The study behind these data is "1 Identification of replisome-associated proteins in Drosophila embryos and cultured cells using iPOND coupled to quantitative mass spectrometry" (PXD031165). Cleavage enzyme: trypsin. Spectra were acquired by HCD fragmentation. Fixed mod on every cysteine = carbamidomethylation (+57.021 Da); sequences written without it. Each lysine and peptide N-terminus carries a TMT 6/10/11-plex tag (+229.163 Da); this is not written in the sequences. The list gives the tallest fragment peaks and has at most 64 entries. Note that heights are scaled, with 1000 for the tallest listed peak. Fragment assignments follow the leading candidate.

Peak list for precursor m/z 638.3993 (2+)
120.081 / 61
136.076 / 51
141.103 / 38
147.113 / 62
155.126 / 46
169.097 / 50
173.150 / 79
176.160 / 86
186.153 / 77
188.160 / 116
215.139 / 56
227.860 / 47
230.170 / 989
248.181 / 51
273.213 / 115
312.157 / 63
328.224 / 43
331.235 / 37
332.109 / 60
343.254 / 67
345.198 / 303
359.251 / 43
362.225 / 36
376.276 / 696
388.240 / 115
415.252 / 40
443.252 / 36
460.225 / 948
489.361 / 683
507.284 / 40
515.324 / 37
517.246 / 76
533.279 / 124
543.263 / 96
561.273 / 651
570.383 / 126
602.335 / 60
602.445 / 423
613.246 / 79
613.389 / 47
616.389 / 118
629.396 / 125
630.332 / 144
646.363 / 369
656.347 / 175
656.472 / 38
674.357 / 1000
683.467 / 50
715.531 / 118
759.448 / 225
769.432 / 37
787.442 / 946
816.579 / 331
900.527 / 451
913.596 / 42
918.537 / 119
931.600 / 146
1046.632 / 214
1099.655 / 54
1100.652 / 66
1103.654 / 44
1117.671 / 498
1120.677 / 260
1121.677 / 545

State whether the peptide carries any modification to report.
No.

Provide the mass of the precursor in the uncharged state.
1274.784 Da [(m/z − 1.00728) × 2].

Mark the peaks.
376.276 y1
489.361 y2
602.445 y3
715.531 y4
816.579 y5
931.600 y6
345.198 b1
460.225 b2
561.273 b3
674.357 b4
787.442 b5
900.527 b6
359.251 y1-NH3
913.596 y6-H2O
543.263 b3-H2O
656.347 b4-H2O
769.432 b5-H2O
533.279 a3
646.363 a4
759.448 a5
629.396 parent-H2O 2+
215.139 int. TL
328.224 int. TLL
443.252 int. DTLL
230.170 intact tag

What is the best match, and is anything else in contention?
  DDTLLLK: 0.99

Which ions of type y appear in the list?
y1, y2, y3, y4, y5 and y6.

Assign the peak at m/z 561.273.
The signal at m/z 561.273 corresponds to b3, namely the first 3 residues (DDT), charge 1+.

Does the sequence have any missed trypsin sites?
Zero.